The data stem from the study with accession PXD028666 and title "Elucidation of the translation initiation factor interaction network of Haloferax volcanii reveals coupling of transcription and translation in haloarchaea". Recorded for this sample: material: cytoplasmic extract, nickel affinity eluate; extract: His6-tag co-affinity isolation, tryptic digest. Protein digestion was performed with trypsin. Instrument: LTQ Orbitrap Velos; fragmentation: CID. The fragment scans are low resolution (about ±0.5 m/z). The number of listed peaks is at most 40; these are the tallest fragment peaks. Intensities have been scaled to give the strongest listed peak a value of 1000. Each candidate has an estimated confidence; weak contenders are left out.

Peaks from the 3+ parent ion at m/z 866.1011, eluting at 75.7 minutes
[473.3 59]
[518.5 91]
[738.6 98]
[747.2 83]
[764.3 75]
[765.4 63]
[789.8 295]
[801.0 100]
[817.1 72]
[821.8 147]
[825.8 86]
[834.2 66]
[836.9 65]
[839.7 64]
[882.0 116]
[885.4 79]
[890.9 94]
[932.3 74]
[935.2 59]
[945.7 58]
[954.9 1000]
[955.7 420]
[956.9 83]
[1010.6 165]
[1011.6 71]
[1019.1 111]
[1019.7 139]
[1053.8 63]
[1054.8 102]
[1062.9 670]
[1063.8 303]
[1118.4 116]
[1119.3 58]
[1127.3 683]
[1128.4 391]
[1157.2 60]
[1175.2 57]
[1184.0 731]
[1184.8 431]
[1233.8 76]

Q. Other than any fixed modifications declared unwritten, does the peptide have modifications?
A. No, none.

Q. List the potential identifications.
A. MVIESEPIGIVKMSNETGYPHHK (very high, 99%)

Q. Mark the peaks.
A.
518.5  y4
738.6  y6
839.7  y7
954.9  y17²⁺
1019.1  y18²⁺
1062.9  y19²⁺
1127.3  y20²⁺
1184.0  y21²⁺
789.8  y21³⁺
473.3  b4
1157.2  b21²⁺
945.7  y17-H2O²⁺
1053.8  y19-H2O²⁺
1118.4  y20-H2O²⁺

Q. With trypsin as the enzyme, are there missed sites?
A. The chain stayed uncut after K12, which makes 1.